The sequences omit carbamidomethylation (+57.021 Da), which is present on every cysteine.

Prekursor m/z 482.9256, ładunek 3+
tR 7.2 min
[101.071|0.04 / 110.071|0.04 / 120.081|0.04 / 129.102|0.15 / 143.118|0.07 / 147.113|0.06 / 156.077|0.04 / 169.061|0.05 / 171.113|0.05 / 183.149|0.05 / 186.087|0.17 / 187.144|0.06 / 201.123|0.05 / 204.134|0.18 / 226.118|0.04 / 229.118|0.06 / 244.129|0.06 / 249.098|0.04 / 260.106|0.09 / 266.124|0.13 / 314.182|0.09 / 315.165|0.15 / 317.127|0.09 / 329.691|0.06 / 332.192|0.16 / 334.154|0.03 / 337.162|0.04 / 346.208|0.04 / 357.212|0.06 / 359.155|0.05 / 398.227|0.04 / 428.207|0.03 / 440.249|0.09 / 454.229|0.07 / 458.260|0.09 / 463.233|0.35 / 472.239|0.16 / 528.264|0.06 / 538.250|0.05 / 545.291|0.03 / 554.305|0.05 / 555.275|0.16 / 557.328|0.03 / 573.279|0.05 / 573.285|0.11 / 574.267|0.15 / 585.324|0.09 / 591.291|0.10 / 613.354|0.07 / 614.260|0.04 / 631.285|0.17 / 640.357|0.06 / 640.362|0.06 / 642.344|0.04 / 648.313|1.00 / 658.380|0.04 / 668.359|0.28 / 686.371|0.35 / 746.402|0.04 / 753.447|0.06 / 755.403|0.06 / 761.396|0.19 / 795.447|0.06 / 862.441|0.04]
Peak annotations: y1 +K 147.113, y2 +G 204.134, y3 +Q 332.192, y4 +M 463.233, y5 +Q 591.291, y6 +G 648.313, y7 +I 761.396, y8 +T 862.441, b2 +LD 229.118, b3 +K 357.212, b4 +D 472.239, b5 +L 585.324, b6 +T 686.371, y1-H2O 129.102, y3-H2O 314.182, y3-NH3 315.165, y5-NH3 574.267, y6-NH3 631.285, b4-H2O 454.229, b6-H2O 668.359, a2 201.123, a5 557.328, a6 658.380, IG-CO internal 143.118, IG internal 171.113, GQ internal 186.087, DK internal 244.129, QM internal 260.106, GQM internal 317.127, DKD internal 359.155, KDLT internal 458.260, imm(Q) 101.071
Interpretation: LDKDLTIGQMQGK
Match confidence: almost certain, 99%
Other contenders: nothing close
PTMs: none
Chemical formula: C61H107N17O21S
Explained intensity: 72%
Bonds covered: 11 of 12
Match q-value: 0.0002
Observed mass: 1445.755 Da

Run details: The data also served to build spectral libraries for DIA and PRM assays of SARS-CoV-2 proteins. For digestion, trypsin was used. Measured on Orbitrap Fusion Lumos.